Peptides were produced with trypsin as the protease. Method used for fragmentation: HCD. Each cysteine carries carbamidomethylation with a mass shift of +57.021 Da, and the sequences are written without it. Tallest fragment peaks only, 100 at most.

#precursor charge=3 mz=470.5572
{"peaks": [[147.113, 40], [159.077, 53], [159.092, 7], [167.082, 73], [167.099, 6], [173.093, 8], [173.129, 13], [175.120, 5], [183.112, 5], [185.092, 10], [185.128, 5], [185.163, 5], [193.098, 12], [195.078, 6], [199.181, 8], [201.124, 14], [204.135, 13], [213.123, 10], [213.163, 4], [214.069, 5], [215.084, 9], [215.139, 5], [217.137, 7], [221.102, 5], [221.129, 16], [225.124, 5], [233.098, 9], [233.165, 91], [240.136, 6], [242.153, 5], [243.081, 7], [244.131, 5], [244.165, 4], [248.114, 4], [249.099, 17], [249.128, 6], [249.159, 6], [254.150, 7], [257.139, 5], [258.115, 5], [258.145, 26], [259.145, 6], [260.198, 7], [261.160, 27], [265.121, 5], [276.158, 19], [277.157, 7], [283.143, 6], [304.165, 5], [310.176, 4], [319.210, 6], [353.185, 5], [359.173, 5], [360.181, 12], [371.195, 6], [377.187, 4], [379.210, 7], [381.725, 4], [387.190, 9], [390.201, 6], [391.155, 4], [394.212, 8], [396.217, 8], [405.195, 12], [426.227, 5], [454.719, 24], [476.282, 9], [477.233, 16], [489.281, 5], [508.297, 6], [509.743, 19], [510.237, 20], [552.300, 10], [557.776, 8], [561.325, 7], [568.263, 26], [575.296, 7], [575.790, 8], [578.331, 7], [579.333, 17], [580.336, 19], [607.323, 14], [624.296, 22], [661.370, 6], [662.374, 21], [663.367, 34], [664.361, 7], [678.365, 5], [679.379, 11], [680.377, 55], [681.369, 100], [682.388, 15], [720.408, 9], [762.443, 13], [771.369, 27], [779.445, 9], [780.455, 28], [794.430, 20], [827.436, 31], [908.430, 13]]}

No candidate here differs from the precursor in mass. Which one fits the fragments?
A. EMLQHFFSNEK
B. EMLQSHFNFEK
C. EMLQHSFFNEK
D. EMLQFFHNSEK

A, i.e. EMLQHFFSNEK.

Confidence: 0.99
Annotation:
147.113: y1
771.369: y6
258.145: y2-H2O
454.719: y7 2+
624.296: y5
510.237: y8-NH3 2+
276.158: y2
509.743: y8-H2O 2+
477.233: y4
908.430: y7
233.098: a2
243.081: b2-H2O
575.296: y9 2+
390.201: y3
377.187: y6-H2O 2+